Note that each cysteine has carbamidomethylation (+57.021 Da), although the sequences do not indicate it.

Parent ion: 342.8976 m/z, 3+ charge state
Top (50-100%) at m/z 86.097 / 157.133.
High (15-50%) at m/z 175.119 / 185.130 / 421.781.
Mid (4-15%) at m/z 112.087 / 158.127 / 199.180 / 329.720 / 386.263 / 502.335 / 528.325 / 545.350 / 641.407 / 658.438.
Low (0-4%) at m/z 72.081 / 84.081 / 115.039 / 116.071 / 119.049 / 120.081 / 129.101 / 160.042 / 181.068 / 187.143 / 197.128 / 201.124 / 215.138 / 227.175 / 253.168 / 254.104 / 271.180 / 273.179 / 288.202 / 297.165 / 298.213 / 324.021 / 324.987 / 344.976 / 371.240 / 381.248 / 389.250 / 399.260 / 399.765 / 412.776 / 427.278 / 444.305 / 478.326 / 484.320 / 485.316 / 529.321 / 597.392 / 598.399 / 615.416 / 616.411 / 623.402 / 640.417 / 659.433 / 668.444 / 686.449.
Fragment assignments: 86.097 -> immonium L/I; 112.087 -> immonium R-NH3; 157.133 -> a2; 175.119 -> y1; 185.130 -> b2; 187.143 -> int. LT-CO; 197.128 -> int. LT-H2O; 199.180 -> int. IL-CO; 215.138 -> int. LT; 227.175 -> int. IL; 273.179 -> y4++; 298.213 -> int. LAI; 329.720 -> y5++; 371.240 -> int. TLR; 386.263 -> y6++; 399.260 -> int. AILT; 412.776 -> y7-H2O++; 421.781 -> y7++; 427.278 -> y3-NH3; 444.305 -> y3; 478.326 -> y8++; 484.320 -> int. LTLR; 528.325 -> y4-NH3; 545.350 -> y4; 640.417 -> y5-H2O; 641.407 -> y5-NH3; 658.438 -> y5
ID: ALAILTLRR (very strong)
Mods: none | Elemental formula: C46H87N15O11 | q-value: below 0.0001

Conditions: Biological source: Mus musculus. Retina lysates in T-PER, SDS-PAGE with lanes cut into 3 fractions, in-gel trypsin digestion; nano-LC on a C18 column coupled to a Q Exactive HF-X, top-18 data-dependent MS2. The enzyme used for digestion was trypsin.